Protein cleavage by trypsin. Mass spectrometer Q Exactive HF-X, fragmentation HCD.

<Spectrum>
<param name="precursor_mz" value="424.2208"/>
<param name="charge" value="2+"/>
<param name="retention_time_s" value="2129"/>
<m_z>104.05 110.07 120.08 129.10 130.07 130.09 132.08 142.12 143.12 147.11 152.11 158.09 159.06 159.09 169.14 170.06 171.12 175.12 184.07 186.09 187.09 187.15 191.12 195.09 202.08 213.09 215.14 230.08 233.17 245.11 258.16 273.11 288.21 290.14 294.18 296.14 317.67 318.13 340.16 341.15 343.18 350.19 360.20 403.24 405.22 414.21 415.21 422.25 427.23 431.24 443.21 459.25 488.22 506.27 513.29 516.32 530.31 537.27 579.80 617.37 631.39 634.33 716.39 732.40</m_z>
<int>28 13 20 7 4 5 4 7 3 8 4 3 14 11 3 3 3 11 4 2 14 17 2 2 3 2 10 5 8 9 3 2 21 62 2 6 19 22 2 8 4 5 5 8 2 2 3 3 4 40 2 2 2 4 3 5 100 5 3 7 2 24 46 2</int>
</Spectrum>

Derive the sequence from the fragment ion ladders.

With m/z 424.2208 and charge 2+, the precursor has a neutral mass of 846.427 Da.

y series read C-terminus first; origin at water plus a proton (19.018):
y1 175.12: +156.10 = R
y3 360.20: +185.08 = a gap consistent with A + N, or G + Q
y4 431.24: +71.04 = A
y5 530.31: +99.07 = V
y6 716.39: +186.08 = W
From the final y ion to the full peptide (MH+): 131.04 = M

Reading, N- to C-terminus: MWVA<gap 185.08>R (unresolved stretches are given as masses).

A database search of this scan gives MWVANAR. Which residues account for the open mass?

NA weighs 185.080, for the gap of 185.08.
Whole peptide: calculated 846.417 Da, measured 846.427.

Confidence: 99%
Annotated peaks: y(1) = 175.12 | y(3) = 360.20 | y(4) = 431.24 | y(5) = 530.31 | y(6) = 716.39 | b(2) = 318.13 | y(1)-NH3 = 158.09 | y(3)-NH3 = 343.18 | y(4)-NH3 = 414.21 | y(5)-NH3 = 513.29 | y(6)-NH3 2+ = 350.19 | a(2) = 290.14 | precursor-H2O 2+ = 415.21 | internal VA-CO = 143.12 | internal VA = 171.12 | internal AN = 186.09 | M immonium = 104.05 | W immonium = 159.09